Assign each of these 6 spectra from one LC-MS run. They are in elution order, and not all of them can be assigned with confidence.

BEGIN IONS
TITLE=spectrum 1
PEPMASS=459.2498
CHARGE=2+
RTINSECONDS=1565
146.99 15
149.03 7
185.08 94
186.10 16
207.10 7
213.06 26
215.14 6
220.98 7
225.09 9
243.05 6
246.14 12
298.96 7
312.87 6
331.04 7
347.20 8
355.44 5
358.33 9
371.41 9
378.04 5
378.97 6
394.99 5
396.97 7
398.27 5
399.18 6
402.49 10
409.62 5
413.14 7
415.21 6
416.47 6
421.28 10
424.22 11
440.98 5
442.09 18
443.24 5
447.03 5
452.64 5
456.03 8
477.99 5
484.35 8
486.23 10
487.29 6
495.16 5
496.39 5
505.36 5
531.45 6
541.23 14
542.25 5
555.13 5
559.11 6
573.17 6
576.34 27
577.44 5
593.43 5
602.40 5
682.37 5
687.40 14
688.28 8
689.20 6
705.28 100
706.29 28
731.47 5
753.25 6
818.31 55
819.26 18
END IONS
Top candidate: VLEDNTVK
Est. probability: 0.85
Modified residues: none
Chemical formula: C39H68N10O15
Peaks accounted for: [(146.99, "y1"), (185.08, "a2"), (213.06, "b2"), (246.14, "y2"), (347.20, "y3"), (409.62, "y7++"), (576.34, "y5"), (577.44, "y5 iso1"), (705.28, "y6"), (706.29, "y6 iso1"), (753.25, "b7-H2O"), (818.31, "y7"), (819.26, "y7 iso1")]

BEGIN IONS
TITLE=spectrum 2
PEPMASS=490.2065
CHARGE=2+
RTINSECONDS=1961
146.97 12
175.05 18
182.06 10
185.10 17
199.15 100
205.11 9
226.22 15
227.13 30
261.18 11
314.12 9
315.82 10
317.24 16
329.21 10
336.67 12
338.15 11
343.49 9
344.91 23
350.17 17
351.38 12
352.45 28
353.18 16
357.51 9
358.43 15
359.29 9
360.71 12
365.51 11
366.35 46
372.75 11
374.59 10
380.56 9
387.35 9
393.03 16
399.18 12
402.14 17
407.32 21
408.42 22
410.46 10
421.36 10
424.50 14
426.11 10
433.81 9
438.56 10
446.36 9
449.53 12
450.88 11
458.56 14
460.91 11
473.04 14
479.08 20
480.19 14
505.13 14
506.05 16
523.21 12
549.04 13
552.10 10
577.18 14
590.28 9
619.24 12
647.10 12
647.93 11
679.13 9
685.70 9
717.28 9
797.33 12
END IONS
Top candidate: unidentified

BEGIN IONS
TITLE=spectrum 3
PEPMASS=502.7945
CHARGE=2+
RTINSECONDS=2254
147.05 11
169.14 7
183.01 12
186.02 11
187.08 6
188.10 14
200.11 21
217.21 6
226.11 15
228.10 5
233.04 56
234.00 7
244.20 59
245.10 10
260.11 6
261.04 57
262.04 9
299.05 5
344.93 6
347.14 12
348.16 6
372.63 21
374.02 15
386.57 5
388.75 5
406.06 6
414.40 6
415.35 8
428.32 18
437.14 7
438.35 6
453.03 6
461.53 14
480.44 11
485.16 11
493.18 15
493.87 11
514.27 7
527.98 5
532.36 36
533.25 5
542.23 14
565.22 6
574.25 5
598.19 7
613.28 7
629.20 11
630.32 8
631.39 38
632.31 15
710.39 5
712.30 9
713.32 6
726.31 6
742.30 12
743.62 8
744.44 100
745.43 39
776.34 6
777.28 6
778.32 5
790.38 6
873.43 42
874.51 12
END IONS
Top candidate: unassigned

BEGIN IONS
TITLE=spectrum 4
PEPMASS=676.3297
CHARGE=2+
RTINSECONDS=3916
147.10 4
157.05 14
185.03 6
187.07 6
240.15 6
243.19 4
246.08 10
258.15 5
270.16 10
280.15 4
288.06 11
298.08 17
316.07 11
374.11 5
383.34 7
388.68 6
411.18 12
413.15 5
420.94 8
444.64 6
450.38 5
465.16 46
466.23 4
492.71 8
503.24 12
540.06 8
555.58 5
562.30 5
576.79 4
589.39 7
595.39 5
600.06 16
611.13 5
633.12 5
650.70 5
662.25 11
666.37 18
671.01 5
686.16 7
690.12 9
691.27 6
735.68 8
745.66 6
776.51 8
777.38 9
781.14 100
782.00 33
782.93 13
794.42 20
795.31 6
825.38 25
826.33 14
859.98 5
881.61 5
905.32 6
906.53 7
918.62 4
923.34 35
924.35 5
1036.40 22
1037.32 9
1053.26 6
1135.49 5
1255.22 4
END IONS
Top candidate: EWLEQYEQVK
Est. probability: 0.99
Modified residues: none
Chemical formula: C62H90N14O20
Peaks accounted for: [(147.10, "y1"), (246.08, "y2"), (288.06, "a2"), (298.08, "b2-H2O"), (316.07, "b2"), (374.11, "y3"), (411.18, "b3-H2O"), (503.24, "y4"), (540.06, "b4-H2O"), (666.37, "y5"), (686.16, "b5"), (777.38, "y6-NH3"), (794.42, "y6"), (795.31, "y6 iso1"), (905.32, "y7-H2O"), (923.34, "y7"), (924.35, "y7 iso1"), (1036.40, "y8"), (1037.32, "y8 iso1")]

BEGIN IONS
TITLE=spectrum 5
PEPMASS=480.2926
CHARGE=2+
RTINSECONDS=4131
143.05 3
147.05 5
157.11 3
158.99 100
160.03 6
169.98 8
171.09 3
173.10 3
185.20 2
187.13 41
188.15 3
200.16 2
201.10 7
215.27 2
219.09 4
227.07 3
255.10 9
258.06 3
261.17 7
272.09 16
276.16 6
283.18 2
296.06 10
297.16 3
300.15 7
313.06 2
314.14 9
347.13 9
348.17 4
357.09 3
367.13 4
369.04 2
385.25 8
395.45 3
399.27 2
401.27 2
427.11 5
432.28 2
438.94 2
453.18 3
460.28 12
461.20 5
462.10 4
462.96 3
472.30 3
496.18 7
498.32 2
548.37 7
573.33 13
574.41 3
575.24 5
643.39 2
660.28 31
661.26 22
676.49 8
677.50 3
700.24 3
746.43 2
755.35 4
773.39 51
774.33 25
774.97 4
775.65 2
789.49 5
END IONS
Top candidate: SVLSILAEK
Est. probability: 0.98
Modified residues: none
Chemical formula: C43H78N10O14
Peaks accounted for: [(147.05, "y1"), (158.99, "a2"), (187.13, "b2"), (272.09, "a3"), (276.16, "y2"), (300.15, "b3"), (347.13, "y3"), (460.28, "y4"), (573.33, "y5"), (574.41, "y5 iso1"), (660.28, "y6"), (755.35, "y7-H2O"), (773.39, "y7"), (774.33, "y7 iso1")]

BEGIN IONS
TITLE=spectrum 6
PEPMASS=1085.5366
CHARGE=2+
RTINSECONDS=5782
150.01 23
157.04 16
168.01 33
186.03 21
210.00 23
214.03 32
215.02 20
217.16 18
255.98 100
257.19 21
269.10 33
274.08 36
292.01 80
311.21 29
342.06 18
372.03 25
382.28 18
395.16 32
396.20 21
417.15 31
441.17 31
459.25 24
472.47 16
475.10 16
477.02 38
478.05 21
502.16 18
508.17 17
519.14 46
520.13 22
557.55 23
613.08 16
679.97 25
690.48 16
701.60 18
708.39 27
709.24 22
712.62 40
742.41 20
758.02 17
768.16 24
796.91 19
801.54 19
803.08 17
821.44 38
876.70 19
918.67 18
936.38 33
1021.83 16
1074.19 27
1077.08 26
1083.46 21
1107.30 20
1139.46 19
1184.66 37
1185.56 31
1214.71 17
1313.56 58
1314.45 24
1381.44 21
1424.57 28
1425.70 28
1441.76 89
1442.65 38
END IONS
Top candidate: ITDENGVQETFDLSLLGYR
Est. probability: 0.99
Modified residues: none
Chemical formula: C95H148N24O34
Peaks accounted for: [(157.04, "y1-H2O"), (395.16, "y3"), (441.17, "b4-H2O"), (459.25, "b4"), (508.17, "y4"), (613.08, "b6-NH3"), (708.39, "y6"), (821.44, "y7"), (936.38, "y8"), (1083.46, "y9"), (1184.66, "y10"), (1185.56, "y10 iso1"), (1313.56, "y11"), (1314.45, "y11 iso1"), (1424.57, "y12-NH3"), (1425.70, "y12-NH3 iso1"), (1441.76, "y12"), (1442.65, "y12 iso1")]

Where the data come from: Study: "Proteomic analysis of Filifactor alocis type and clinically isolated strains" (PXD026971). This sample is of Filifactor alocis origin. Conditions of this sample: material: cells; medium: fastidious anaerobe agar; time: 3 days; extract: tryptic digest (PreOmics iST). Enzyme used for proteolysis: trypsin. How were the spectra acquired? On Orbitrap Fusion, using HCD. Fragment masses are of low resolution, good to about 0.5 m/z.